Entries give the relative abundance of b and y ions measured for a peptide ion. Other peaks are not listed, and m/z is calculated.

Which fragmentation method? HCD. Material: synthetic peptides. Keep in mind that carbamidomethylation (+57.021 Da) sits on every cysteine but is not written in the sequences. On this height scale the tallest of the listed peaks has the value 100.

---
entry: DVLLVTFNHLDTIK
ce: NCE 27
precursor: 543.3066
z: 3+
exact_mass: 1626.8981
msms:
  - {mz: 147.113, intensity: 10, annotation: "y1+"}
  - {mz: 215.103, intensity: 66, annotation: "b2+"}
  - {mz: 260.197, intensity: 2, annotation: "y2+"}
  - {mz: 328.187, intensity: 28, annotation: "b3+"}
  - {mz: 361.245, intensity: 7, annotation: "y3+"}
  - {mz: 420.732, intensity: 2, annotation: "y7++"}
  - {mz: 441.271, intensity: 6, annotation: "b4+"}
  - {mz: 476.271, intensity: 5, annotation: "y4+"}
  - {mz: 494.267, intensity: 10, annotation: "y8++"}
  - {mz: 544.790, intensity: 46, annotation: "y9++"}
  - {mz: 589.356, intensity: 5, annotation: "y5+"}
  - {mz: 594.325, intensity: 89, annotation: "y10++"}
  - {mz: 650.867, intensity: 72, annotation: "y11++"}
  - {mz: 707.409, intensity: 100, annotation: "y12++"}
  - {mz: 726.414, intensity: 6, annotation: "y6+"}
  - {mz: 840.457, intensity: 11, annotation: "y7+"}
  - {mz: 987.526, intensity: 11, annotation: "y8+"}
  - {mz: 1088.573, intensity: 20, annotation: "y9+"}
  - {mz: 1187.642, intensity: 10, annotation: "y10+"}

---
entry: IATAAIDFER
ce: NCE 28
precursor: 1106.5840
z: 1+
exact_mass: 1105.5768
msms:
  - {mz: 175.119, intensity: 37, annotation: "y1+"}
  - {mz: 286.176, intensity: 3, annotation: "b3+"}
  - {mz: 304.162, intensity: 4, annotation: "y2+"}
  - {mz: 357.213, intensity: 4, annotation: "b4+"}
  - {mz: 428.250, intensity: 20, annotation: "b5+"}
  - {mz: 451.230, intensity: 100, annotation: "y3+"}
  - {mz: 541.334, intensity: 5, annotation: "b6+"}
  - {mz: 566.257, intensity: 8, annotation: "y4+"}
  - {mz: 656.361, intensity: 7, annotation: "b7+"}
  - {mz: 679.341, intensity: 3, annotation: "y5+"}
  - {mz: 750.378, intensity: 4, annotation: "y6+"}
  - {mz: 803.430, intensity: 2, annotation: "b8+"}
  - {mz: 821.415, intensity: 3, annotation: "y7+"}
  - {mz: 922.463, intensity: 4, annotation: "y8+"}
  - {mz: 932.472, intensity: 3, annotation: "b9+"}

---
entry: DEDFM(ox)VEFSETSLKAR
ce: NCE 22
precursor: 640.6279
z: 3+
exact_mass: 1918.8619
msms:
  - {mz: 245.077, intensity: 24, annotation: "b2+"}
  - {mz: 338.211, intensity: 1, annotation: "y6++"}
  - {mz: 360.104, intensity: 16, annotation: "b3+"}
  - {mz: 446.248, intensity: 2, annotation: "y8++"}
  - {mz: 507.172, intensity: 4, annotation: "b4+"}
  - {mz: 519.783, intensity: 7, annotation: "y9++"}
  - {mz: 584.304, intensity: 21, annotation: "y10++"}
  - {mz: 633.838, intensity: 31, annotation: "y11++"}
  - {mz: 654.208, intensity: 5, annotation: "b5+"}
  - {mz: 707.356, intensity: 42, annotation: "y12++"}
  - {mz: 753.276, intensity: 3, annotation: "b6+"}
  - {mz: 780.890, intensity: 33, annotation: "y13++"}
  - {mz: 838.403, intensity: 100, annotation: "y14++"}
  - {mz: 891.489, intensity: 1, annotation: "y8+"}
  - {mz: 1038.558, intensity: 2, annotation: "y9+"}

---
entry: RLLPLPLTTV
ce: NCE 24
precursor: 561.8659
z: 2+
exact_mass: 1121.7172
msms:
  - {mz: 118.086, intensity: 7, annotation: "y1+"}
  - {mz: 219.134, intensity: 71, annotation: "y2+"}
  - {mz: 270.192, intensity: 1, annotation: "b2+"}
  - {mz: 320.182, intensity: 28, annotation: "y3+"}
  - {mz: 345.737, intensity: 33, annotation: "b6++"}
  - {mz: 383.277, intensity: 18, annotation: "b3+"}
  - {mz: 402.279, intensity: 17, annotation: "b7++"}
  - {mz: 452.803, intensity: 25, annotation: "b8++"}
  - {mz: 480.329, intensity: 6, annotation: "b4+"}
  - {mz: 503.326, intensity: 2, annotation: "b9++"}
  - {mz: 530.318, intensity: 49, annotation: "y5+"}
  - {mz: 593.413, intensity: 100, annotation: "b5+"}
  - {mz: 740.455, intensity: 10, annotation: "y7+"}
  - {mz: 803.550, intensity: 66, annotation: "b7+"}
  - {mz: 904.598, intensity: 69, annotation: "b8+"}
  - {mz: 1005.646, intensity: 11, annotation: "b9+"}

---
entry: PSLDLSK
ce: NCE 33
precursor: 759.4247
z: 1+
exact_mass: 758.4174
msms:
  - {mz: 147.113, intensity: 7, annotation: "y1+"}
  - {mz: 185.092, intensity: 16, annotation: "b2+"}
  - {mz: 234.145, intensity: 19, annotation: "y2+"}
  - {mz: 298.176, intensity: 10, annotation: "b3+"}
  - {mz: 347.229, intensity: 26, annotation: "y3+"}
  - {mz: 413.203, intensity: 100, annotation: "b4+"}
  - {mz: 462.256, intensity: 22, annotation: "y4+"}
  - {mz: 526.287, intensity: 19, annotation: "b5+"}
  - {mz: 575.340, intensity: 14, annotation: "y5+"}
  - {mz: 613.319, intensity: 9, annotation: "b6+"}
  - {mz: 662.372, intensity: 11, annotation: "y6+"}

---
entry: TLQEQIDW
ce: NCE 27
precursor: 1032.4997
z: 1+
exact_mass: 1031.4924
msms:
  - {mz: 205.097, intensity: 9, annotation: "y1+"}
  - {mz: 215.139, intensity: 24, annotation: "b2+"}
  - {mz: 320.124, intensity: 23, annotation: "y2+"}
  - {mz: 343.198, intensity: 55, annotation: "b3+"}
  - {mz: 433.208, intensity: 7, annotation: "y3+"}
  - {mz: 472.240, intensity: 68, annotation: "b4+"}
  - {mz: 561.267, intensity: 19, annotation: "y4+"}
  - {mz: 600.299, intensity: 100, annotation: "b5+"}
  - {mz: 690.309, intensity: 5, annotation: "y5+"}
  - {mz: 713.383, intensity: 66, annotation: "b6+"}
  - {mz: 818.368, intensity: 9, annotation: "y6+"}
  - {mz: 828.410, intensity: 25, annotation: "b7+"}

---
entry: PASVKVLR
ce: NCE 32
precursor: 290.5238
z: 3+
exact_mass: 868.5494
msms:
  - {mz: 169.097, intensity: 34, annotation: "b2+"}
  - {mz: 175.119, intensity: 100, annotation: "y1+"}
  - {mz: 256.129, intensity: 39, annotation: "b3+"}
  - {mz: 258.187, intensity: 3, annotation: "y4++"}
  - {mz: 288.203, intensity: 56, annotation: "y2+"}
  - {mz: 307.721, intensity: 1, annotation: "y5++"}
  - {mz: 351.237, intensity: 3, annotation: "y6++"}
  - {mz: 387.271, intensity: 66, annotation: "y3+"}
  - {mz: 515.366, intensity: 52, annotation: "y4+"}
  - {mz: 614.435, intensity: 10, annotation: "y5+"}
  - {mz: 701.467, intensity: 6, annotation: "y6+"}

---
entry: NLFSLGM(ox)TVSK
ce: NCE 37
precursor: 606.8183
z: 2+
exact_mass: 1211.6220
msms:
  - {mz: 147.113, intensity: 27, annotation: "y1+"}
  - {mz: 228.134, intensity: 100, annotation: "b2+"}
  - {mz: 234.145, intensity: 50, annotation: "y2+"}
  - {mz: 333.213, intensity: 22, annotation: "y3+"}
  - {mz: 375.203, intensity: 60, annotation: "b3+"}
  - {mz: 376.205, intensity: 5, annotation: "y7++"}
  - {mz: 434.261, intensity: 38, annotation: "y4+"}
  - {mz: 462.235, intensity: 4, annotation: "b4+"}
  - {mz: 575.319, intensity: 11, annotation: "b5+"}
  - {mz: 581.296, intensity: 12, annotation: "y5+"}
  - {mz: 638.318, intensity: 89, annotation: "y6+"}
  - {mz: 751.402, intensity: 33, annotation: "y7+"}
  - {mz: 838.434, intensity: 62, annotation: "y8+"}
  - {mz: 985.502, intensity: 45, annotation: "y9+"}

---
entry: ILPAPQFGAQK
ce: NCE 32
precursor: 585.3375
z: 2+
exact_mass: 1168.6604
msms:
  - {mz: 147.113, intensity: 4, annotation: "y1+"}
  - {mz: 227.175, intensity: 17, annotation: "b2+"}
  - {mz: 275.171, intensity: 1, annotation: "y2+"}
  - {mz: 324.228, intensity: 2, annotation: "b3+"}
  - {mz: 346.208, intensity: 1, annotation: "y3+"}
  - {mz: 388.208, intensity: 100, annotation: "y7++"}
  - {mz: 403.230, intensity: 7, annotation: "y4+"}
  - {mz: 423.727, intensity: 7, annotation: "y8++"}
  - {mz: 472.253, intensity: 43, annotation: "y9++"}
  - {mz: 528.795, intensity: 4, annotation: "y10++"}
  - {mz: 550.298, intensity: 14, annotation: "y5+"}
  - {mz: 678.357, intensity: 5, annotation: "y6+"}
  - {mz: 775.410, intensity: 86, annotation: "y7+"}
  - {mz: 846.447, intensity: 12, annotation: "y8+"}
  - {mz: 943.500, intensity: 41, annotation: "y9+"}

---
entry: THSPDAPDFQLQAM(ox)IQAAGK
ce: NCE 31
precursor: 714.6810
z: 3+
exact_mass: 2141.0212
msms:
  - {mz: 147.113, intensity: 31, annotation: "y1+"}
  - {mz: 204.134, intensity: 49, annotation: "y2+"}
  - {mz: 239.114, intensity: 31, annotation: "b2+"}
  - {mz: 275.171, intensity: 31, annotation: "y3+"}
  - {mz: 326.146, intensity: 38, annotation: "b3+"}
  - {mz: 346.208, intensity: 37, annotation: "y4+"}
  - {mz: 474.267, intensity: 28, annotation: "y5+"}
  - {mz: 484.709, intensity: 25, annotation: "b9++"}
  - {mz: 523.787, intensity: 6, annotation: "y10++"}
  - {mz: 538.226, intensity: 7, annotation: "b5+"}
  - {mz: 548.738, intensity: 18, annotation: "b10++"}
  - {mz: 587.351, intensity: 31, annotation: "y6+"}
  - {mz: 605.280, intensity: 10, annotation: "b11++"}
  - {mz: 609.263, intensity: 75, annotation: "b6+"}
  - {mz: 734.387, intensity: 34, annotation: "y7+"}
  - {mz: 805.424, intensity: 71, annotation: "y8+"}
  - {mz: 821.342, intensity: 100, annotation: "b8+"}
  - {mz: 933.482, intensity: 60, annotation: "y9+"}
  - {mz: 968.411, intensity: 34, annotation: "b9+"}
  - {mz: 1046.566, intensity: 25, annotation: "y10+"}
  - {mz: 1096.469, intensity: 45, annotation: "b10+"}
  - {mz: 1209.553, intensity: 11, annotation: "b11+"}

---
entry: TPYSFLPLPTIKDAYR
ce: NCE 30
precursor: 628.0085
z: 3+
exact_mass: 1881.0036
msms:
  - {mz: 175.119, intensity: 4, annotation: "y1+"}
  - {mz: 199.108, intensity: 28, annotation: "b2+"}
  - {mz: 326.674, intensity: 3, annotation: "y5++"}
  - {mz: 362.171, intensity: 12, annotation: "b3+"}
  - {mz: 383.216, intensity: 3, annotation: "y6++"}
  - {mz: 409.219, intensity: 11, annotation: "y3+"}
  - {mz: 433.740, intensity: 3, annotation: "y7++"}
  - {mz: 449.203, intensity: 11, annotation: "b4+"}
  - {mz: 482.267, intensity: 89, annotation: "y8++"}
  - {mz: 524.246, intensity: 16, annotation: "y4+"}
  - {mz: 538.809, intensity: 5, annotation: "y9++"}
  - {mz: 587.335, intensity: 100, annotation: "y10++"}
  - {mz: 596.271, intensity: 7, annotation: "b5+"}
  - {mz: 643.877, intensity: 36, annotation: "y11++"}
  - {mz: 652.341, intensity: 19, annotation: "y5+"}
  - {mz: 709.356, intensity: 32, annotation: "b6+"}
  - {mz: 717.411, intensity: 27, annotation: "y12++"}
  - {mz: 760.927, intensity: 60, annotation: "y13++"}
  - {mz: 765.425, intensity: 9, annotation: "y6+"}
  - {mz: 806.408, intensity: 3, annotation: "b7+"}
  - {mz: 842.459, intensity: 48, annotation: "y14++"}
  - {mz: 866.473, intensity: 9, annotation: "y7+"}
  - {mz: 890.985, intensity: 4, annotation: "y15++"}
  - {mz: 919.492, intensity: 11, annotation: "b8+"}
  - {mz: 963.526, intensity: 49, annotation: "y8+"}
  - {mz: 1076.610, intensity: 3, annotation: "y9+"}
  - {mz: 1173.663, intensity: 28, annotation: "y10+"}

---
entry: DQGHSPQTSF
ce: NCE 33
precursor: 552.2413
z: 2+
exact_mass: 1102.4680
msms:
  - {mz: 166.086, intensity: 100, annotation: "y1+"}
  - {mz: 244.093, intensity: 17, annotation: "b2+"}
  - {mz: 253.118, intensity: 89, annotation: "y2+"}
  - {mz: 301.114, intensity: 3, annotation: "b3+"}
  - {mz: 311.633, intensity: 4, annotation: "b6++"}
  - {mz: 354.166, intensity: 8, annotation: "y3+"}
  - {mz: 375.662, intensity: 13, annotation: "b7++"}
  - {mz: 426.186, intensity: 13, annotation: "b8++"}
  - {mz: 438.173, intensity: 26, annotation: "b4+"}
  - {mz: 469.702, intensity: 3, annotation: "b9++"}
  - {mz: 525.205, intensity: 64, annotation: "b5+"}
  - {mz: 579.277, intensity: 3, annotation: "y5+"}
  - {mz: 622.258, intensity: 6, annotation: "b6+"}
  - {mz: 666.309, intensity: 2, annotation: "y6+"}
  - {mz: 750.317, intensity: 37, annotation: "b7+"}
  - {mz: 851.364, intensity: 13, annotation: "b8+"}
  - {mz: 860.390, intensity: 4, annotation: "y8+"}
  - {mz: 938.396, intensity: 5, annotation: "b9+"}

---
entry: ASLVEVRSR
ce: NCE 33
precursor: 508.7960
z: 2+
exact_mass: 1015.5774
msms:
  - {mz: 159.076, intensity: 31, annotation: "b2+"}
  - {mz: 175.119, intensity: 48, annotation: "y1+"}
  - {mz: 259.164, intensity: 100, annotation: "y4++"}
  - {mz: 262.151, intensity: 28, annotation: "y2+"}
  - {mz: 272.160, intensity: 45, annotation: "b3+"}
  - {mz: 323.685, intensity: 11, annotation: "y5++"}
  - {mz: 371.229, intensity: 22, annotation: "b4+"}
  - {mz: 373.219, intensity: 39, annotation: "y6++"}
  - {mz: 418.252, intensity: 12, annotation: "y3+"}
  - {mz: 429.761, intensity: 84, annotation: "y7++"}
  - {mz: 473.277, intensity: 91, annotation: "y8++"}
  - {mz: 517.320, intensity: 41, annotation: "y4+"}
  - {mz: 599.340, intensity: 2, annotation: "b6+"}
  - {mz: 646.363, intensity: 58, annotation: "y5+"}
  - {mz: 745.432, intensity: 44, annotation: "y6+"}
  - {mz: 755.441, intensity: 16, annotation: "b7+"}
  - {mz: 842.473, intensity: 22, annotation: "b8+"}
  - {mz: 858.516, intensity: 11, annotation: "y7+"}